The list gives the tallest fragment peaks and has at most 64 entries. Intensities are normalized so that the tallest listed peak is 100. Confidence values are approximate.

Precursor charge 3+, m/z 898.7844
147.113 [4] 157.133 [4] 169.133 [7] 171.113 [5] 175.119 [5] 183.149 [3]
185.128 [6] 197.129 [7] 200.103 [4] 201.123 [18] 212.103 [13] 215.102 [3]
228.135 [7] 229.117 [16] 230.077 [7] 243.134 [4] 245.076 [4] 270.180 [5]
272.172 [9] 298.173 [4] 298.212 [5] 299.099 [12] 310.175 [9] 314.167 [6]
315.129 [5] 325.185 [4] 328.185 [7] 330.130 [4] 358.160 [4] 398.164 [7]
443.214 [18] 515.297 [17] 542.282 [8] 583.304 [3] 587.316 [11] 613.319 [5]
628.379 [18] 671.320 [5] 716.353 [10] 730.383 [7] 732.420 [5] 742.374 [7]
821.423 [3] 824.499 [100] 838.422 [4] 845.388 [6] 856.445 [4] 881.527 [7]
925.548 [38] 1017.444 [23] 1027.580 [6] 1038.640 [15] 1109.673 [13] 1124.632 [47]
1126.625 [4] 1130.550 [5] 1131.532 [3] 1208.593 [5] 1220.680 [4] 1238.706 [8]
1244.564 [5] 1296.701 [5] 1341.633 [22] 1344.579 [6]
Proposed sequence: NDSVVQVLLAAGADPNLGDDFSSVYK [90%]
Chemical formula: C118H184N30O42; Calculated monoisotopic mass: 2693.3184 Da; Mass error: +4.8 ppm; Share of listed intensity explained: 23%; Cleavages seen: 11 of 25; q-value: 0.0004
Labelled peaks: y1+ = 147.113, internal AAG = 200.103, b2+ = 230.077, internal LLA = 298.212, b3-H2O+ = 299.099, y2+ = 310.175, internal AGAD = 315.129, internal PNL = 325.185, b4-H2O+ = 398.164, y5+ = 583.304, y12++ = 671.320, y6+ = 730.383, b7+ = 742.374, b8-NH3+ = 838.422, y7+ = 845.388, y9+ = 1017.444, y10+ = 1130.550, b13-H2O+ = 1220.680, y11+ = 1244.564, y12+ = 1341.633

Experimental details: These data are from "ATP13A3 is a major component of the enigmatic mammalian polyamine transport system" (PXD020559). Sample: Cricetulus griseus. Recorded for this sample: strain: CHO cells; material: cells; extract: membrane fraction. Digested with trypsin. Spectrometer: Q Exactive HF. These are deconvoluted peaks, so an ion of higher charge, the precursor included, can appear at its 1+ m/z.